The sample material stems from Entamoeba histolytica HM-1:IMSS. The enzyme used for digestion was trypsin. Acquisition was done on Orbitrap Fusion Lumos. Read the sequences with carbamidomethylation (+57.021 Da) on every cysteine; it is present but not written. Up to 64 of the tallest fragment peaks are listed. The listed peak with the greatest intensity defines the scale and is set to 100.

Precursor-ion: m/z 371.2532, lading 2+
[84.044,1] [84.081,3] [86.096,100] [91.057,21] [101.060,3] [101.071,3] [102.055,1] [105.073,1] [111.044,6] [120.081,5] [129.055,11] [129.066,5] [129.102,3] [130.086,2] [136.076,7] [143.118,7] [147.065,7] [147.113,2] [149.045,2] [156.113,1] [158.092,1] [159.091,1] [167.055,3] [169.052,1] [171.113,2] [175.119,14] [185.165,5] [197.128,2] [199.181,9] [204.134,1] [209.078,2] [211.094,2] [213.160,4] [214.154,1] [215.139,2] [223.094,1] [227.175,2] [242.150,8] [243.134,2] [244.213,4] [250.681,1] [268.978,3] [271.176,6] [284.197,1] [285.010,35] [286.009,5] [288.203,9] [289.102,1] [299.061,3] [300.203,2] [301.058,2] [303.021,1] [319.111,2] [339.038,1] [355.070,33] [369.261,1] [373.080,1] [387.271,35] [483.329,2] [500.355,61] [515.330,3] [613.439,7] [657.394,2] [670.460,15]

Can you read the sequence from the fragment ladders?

The precursor has m/z 371.2532 and charge 2+, which gives a neutral mass of 740.492 Da.

From the C-terminus, the y series, with water plus one proton (19.018) as its origin:
y1 175.119: +156.101 = R
y2 288.203: +113.084 = L/I
y3 387.271: +99.068 = V
y4 500.355: +113.084 = L/I
y5 613.439: +113.084 = L/I
y6 670.460: +57.021 = G
MH+ minus the last y ion: 71.04 = A

Starting from a proton (1.007), the b series reads from the N-terminus:
b? 129.066: +128.059 = possibly Q, or A + G (order not shown)
b? 242.150: +113.084 = L/I

Matched to AGIIVIR, 740.491 Da calc. The ladders do not distinguish L from I.

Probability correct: 99%
Explained peaks: 175.119 (y1); 288.203 (y2); 387.271 (y3); 500.355 (y4); 250.681 (y4^2); 613.439 (y5); 670.460 (y6); 129.066 (b2); 242.150 (b3); 158.092 (y1-NH3); 271.176 (y2-NH3); 369.261 (y3-H2O); 483.329 (y4-NH3); 101.071 (a2); 214.154 (a3); 143.118 (int. GI-CO); 171.113 (int. GI); 185.165 (int. IV-CO); 199.181 (int. II-CO); 213.160 (int. IV); 227.175 (int. II); 284.197 (int. GII); 86.096 (immonium L/I)